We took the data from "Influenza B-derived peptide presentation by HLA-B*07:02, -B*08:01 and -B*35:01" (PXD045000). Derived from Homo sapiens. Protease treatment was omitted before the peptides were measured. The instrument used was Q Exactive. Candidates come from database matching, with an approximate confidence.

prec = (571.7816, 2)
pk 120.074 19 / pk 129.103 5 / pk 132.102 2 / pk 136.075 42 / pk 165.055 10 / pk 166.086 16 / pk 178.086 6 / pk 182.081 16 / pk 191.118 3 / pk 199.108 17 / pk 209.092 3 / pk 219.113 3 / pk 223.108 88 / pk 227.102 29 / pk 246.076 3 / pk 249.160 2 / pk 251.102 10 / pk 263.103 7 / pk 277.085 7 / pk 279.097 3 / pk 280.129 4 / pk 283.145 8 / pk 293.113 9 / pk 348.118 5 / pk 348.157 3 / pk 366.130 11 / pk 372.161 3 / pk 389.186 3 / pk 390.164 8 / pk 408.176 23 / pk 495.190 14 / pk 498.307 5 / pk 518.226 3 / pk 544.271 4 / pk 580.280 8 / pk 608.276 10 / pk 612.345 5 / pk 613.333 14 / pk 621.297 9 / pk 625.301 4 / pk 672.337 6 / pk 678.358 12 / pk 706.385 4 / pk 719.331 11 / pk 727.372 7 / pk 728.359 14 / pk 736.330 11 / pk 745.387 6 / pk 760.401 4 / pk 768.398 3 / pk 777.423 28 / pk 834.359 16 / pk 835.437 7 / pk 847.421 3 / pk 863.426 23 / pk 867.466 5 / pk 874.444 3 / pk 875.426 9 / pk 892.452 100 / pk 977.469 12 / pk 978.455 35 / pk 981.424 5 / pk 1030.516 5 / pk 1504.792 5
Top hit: SYDVRIENF - 99%
Elemental formula: C51H75N13O17 | Error: +7.2 ppm | Matched intensity: 50% | Bonds covered: 6 of 8 | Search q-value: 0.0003 | From protein: ATP-binding cassette sub-family F member 3 (ABCF3, Q9NUQ8) | Location: 175-183 | Taxon: Homo sapiens | Observed mass: 1141.549 Da | Order taken from the database: S1-Y2, I6-E7
Peak annotations: 166.086 y1, 280.129 y2, 678.358 y5, 777.423 y6, 892.452 y7, 251.102 b2, 366.130 b3, 621.297 b5, 863.426 b7, 977.469 b8, 263.103 y2-NH3, 760.401 y6-NH3, 874.444 y7-H2O, 875.426 y7-NH3, 348.118 b3-H2O, 223.108 a2, 279.097 YD internal, 498.307 VRIE internal, 136.075 immonium Y